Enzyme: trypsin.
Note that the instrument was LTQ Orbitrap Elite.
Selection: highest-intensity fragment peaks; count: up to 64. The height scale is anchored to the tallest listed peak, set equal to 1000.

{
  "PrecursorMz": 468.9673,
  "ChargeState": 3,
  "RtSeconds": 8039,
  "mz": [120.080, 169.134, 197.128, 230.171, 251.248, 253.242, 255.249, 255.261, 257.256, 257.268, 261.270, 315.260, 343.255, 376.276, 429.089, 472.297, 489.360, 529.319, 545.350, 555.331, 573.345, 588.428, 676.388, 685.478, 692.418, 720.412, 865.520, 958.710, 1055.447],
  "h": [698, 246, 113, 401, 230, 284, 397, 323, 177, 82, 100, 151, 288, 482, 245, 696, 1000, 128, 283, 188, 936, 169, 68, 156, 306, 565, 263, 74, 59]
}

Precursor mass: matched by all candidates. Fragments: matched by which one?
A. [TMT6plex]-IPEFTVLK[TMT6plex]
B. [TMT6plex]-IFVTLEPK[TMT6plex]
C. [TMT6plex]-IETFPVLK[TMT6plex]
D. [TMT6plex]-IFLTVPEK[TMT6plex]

C, [TMT6plex]-IETFPVLK[TMT6plex]. Counting the matched b and y ions gives 4 for A, 2 for B, 8 for C and 2 for D.

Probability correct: 99%
Fragment ions: 376.28 -> y(1), 489.36 -> y(2), 588.43 -> y(3), 685.48 -> y(4), 343.26 -> b(1), 472.30 -> b(2), 573.35 -> b(3), 720.41 -> b(4), 555.33 -> b(3)-H2O, 315.26 -> a(1), 545.35 -> a(3), 692.42 -> a(4), 169.13 -> int PV-CO, 197.13 -> int PV, 120.08 -> imm F, 230.17 -> whole tag